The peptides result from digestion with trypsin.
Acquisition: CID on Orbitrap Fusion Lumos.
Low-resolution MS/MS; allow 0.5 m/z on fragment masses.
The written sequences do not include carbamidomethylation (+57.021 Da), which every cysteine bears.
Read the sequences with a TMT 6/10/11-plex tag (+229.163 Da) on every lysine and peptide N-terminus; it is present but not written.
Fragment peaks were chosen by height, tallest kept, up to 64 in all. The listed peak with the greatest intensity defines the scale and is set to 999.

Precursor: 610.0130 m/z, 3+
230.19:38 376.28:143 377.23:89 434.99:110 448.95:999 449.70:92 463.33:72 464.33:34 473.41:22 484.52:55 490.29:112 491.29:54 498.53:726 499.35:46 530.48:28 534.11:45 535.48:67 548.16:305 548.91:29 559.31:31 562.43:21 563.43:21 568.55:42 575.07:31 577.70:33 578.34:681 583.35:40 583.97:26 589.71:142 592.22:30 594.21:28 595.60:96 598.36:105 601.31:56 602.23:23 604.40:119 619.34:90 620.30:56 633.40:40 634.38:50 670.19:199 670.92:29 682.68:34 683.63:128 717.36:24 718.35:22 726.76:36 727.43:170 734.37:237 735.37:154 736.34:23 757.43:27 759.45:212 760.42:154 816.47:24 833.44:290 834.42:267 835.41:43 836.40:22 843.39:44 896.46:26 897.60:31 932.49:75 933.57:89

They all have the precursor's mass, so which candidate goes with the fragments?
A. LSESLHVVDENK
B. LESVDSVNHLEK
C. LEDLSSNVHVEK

Result: A, LSESLHVVDENK. b and y ions matched in the spectrum: 16 for A, 5 for B and 3 for C.

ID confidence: confident
Peak labels: 376.28 y1, 448.95 b6++, 490.29 y2, 498.53 b7++, 548.16 b8++, 559.31 b3, 601.31 y3-H2O, 602.23 y3-H2O isotope, 619.34 y3, 670.19 b10++, 717.36 y4-NH3, 734.37 y4, 759.45 b5, 833.44 y5, 896.46 b6, 932.49 y6